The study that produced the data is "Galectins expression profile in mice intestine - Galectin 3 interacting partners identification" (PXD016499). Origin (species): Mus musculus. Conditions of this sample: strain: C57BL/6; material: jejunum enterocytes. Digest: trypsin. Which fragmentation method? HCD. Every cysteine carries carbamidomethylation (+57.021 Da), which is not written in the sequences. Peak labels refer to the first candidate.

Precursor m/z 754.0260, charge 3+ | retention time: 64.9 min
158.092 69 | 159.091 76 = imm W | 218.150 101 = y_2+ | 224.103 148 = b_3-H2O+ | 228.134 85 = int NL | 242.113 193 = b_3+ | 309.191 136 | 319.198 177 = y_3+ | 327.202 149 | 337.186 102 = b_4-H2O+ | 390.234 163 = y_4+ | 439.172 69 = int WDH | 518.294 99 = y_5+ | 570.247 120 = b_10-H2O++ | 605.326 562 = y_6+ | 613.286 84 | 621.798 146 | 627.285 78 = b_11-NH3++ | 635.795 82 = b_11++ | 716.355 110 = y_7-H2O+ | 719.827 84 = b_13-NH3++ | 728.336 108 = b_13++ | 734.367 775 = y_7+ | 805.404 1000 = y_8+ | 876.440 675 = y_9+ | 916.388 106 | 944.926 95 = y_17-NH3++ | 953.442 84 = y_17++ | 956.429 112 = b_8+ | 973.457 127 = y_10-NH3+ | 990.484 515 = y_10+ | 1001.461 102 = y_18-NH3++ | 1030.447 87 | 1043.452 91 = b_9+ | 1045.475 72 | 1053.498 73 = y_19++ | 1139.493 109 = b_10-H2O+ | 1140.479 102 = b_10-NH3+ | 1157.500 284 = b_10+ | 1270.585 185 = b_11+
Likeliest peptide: GPSIWDHYSNLNAAESQATAK - 0.99
Precursor mass error: +0.2 ppm | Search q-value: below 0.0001 | Precursor neutral mass: 2259.056 Da | Stretches of unproven order: G1-P2, W5-Y8, A20-K21